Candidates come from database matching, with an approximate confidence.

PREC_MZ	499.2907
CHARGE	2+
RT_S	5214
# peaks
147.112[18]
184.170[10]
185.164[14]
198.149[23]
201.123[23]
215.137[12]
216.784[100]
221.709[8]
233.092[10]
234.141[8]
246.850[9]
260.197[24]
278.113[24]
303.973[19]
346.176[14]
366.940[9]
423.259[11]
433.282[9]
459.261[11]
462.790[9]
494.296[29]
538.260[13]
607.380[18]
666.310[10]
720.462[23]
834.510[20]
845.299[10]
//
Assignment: YNLLAYIK, probability 99%
Formula: C49H76N10O12 | Matched intensity: 34% | Backbone bonds with an ion: 7 of 7 | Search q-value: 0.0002 | Protein: Interferon induced protein with tetratricopeptide repeats 3 (IFIT3, A0A3Q1LN59) | Position in protein: 62-69 | Residues the ladder does not order: none
Assigned peaks: 147.11: y1 | 260.20: y2 | 278.11: b2 | 423.26: y3 | 494.30: y4 | 607.38: y5 | 720.46: y6 | 834.51: y7

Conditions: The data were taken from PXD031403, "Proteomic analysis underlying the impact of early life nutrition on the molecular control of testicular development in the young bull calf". Source species: Bos taurus. Recorded for this sample: material: testes parenchyma. Digested with trypsin. Fragmentation by HCD; spectra measured on Q Exactive.